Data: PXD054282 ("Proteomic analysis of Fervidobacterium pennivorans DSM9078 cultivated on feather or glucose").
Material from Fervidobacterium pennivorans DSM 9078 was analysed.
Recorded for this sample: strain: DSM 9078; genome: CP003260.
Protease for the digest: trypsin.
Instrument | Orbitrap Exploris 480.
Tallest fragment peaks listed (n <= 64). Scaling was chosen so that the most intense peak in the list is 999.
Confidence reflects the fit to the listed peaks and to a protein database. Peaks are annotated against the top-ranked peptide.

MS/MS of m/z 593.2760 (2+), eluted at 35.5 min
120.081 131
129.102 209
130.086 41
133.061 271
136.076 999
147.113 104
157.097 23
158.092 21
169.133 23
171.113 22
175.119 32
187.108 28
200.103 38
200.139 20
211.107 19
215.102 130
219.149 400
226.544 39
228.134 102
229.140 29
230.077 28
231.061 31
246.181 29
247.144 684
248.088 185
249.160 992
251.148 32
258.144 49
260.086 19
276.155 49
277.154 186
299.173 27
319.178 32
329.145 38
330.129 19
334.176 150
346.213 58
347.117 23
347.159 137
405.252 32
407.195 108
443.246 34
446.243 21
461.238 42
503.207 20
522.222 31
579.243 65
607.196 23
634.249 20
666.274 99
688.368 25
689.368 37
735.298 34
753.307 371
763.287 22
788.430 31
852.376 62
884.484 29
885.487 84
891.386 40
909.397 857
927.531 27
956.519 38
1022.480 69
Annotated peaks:
147.113 y1 +K
276.155 y2 +E
407.195 y3 +M
522.222 y4 +D
579.243 y5 +G
666.274 y6 +S
753.307 y7 +S
852.376 y8 +V
909.397 y9 +G
1022.480 y10 +I
277.154 b2 +YI
334.176 b3 +G
129.102 y1-H2O
130.086 y1-NH3
258.144 y2-H2O
735.298 y7-H2O
891.386 y9-H2O
249.160 a2
157.097 GV internal
171.113 IG internal
187.108 VS internal
260.086 SGD internal
347.117 SSGD internal
136.076 immonium Y
Proposed peptide: YIGVSSGDMEK
Reliability: very strong
Next best: none close
Mods: none
Chemical formula: C50H80N12O19S
Cleavages seen: 10 of 10
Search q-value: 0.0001
Protein's organism: Fervidobacterium pennivorans
Observed mass: 1184.537 Da
Stretches of unproven order: none